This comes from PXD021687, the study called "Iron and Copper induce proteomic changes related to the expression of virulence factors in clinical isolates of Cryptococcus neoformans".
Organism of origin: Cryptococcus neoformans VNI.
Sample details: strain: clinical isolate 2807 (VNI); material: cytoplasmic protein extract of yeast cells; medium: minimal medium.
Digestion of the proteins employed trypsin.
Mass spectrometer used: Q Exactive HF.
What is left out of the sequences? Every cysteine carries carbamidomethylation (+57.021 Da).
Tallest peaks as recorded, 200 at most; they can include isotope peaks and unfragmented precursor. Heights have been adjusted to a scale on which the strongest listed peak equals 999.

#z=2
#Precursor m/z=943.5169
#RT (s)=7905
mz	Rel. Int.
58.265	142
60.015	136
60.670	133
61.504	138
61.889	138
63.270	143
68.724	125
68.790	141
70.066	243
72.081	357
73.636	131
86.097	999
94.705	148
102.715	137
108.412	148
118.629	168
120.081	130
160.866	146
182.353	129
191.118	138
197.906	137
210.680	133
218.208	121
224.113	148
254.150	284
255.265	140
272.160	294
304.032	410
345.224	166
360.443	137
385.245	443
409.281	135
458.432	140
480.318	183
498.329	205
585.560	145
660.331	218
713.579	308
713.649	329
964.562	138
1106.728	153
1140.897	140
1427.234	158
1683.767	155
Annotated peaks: 345.224 is y3, 660.331 is y6, 272.160 is b3, 385.245 is b4, 498.329 is b5, 254.150 is b3-H2O, 480.318 is b5-H2O, 86.097 is imm. L/I
Best hit: ASLLLGLDGTTAIAEDIGR
ID confidence: 90%
Other candidates: none close
Molecular formula: C81H140N22O29
Calculated monoisotopic mass: 1885.0157 Da
Matched intensity: 32%
Bond coverage: 5 of 18
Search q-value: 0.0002
Protein's organism: Cryptococcus neoformans